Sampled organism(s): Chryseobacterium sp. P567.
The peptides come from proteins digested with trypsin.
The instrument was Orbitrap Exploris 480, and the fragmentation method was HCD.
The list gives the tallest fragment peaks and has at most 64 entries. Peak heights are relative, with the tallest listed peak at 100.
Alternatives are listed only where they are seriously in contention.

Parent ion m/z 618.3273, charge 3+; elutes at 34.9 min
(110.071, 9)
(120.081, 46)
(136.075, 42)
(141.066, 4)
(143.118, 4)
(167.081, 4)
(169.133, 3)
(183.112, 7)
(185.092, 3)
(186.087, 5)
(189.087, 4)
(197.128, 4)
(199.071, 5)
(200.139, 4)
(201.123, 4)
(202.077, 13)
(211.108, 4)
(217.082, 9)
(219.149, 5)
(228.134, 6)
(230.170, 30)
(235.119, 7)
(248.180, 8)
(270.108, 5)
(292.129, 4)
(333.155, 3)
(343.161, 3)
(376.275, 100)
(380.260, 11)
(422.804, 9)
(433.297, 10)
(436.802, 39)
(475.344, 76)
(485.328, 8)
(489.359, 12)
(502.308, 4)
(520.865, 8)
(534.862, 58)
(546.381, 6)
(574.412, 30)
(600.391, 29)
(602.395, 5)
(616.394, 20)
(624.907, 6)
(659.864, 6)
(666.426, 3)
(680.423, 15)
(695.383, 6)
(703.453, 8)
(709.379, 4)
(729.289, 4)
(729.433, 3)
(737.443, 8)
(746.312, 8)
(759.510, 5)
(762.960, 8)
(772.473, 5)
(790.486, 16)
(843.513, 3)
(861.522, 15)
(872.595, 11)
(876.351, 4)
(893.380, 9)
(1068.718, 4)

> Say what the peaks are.
376.275 → y1
475.344 → y2
574.412 → y3
703.453 → y4
790.486 → y5
861.522 → y6
228.134 → b2
343.161 → b3
746.312 → b7
893.380 → b8
772.473 → y5-H2O
843.513 → y6-H2O
211.108 → b2-NH3
729.289 → b7-NH3
876.351 → b8-NH3
200.139 → a2
186.087 → internal GQ
189.087 → internal SE-CO
199.071 → internal SE-H2O
217.082 → internal SE
333.155 → internal GQF
120.081 → F immonium
230.170 → cleaved tag

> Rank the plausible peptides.
LNDSMGQFVASEVVK(tmt)
Estimated confidence: 0.99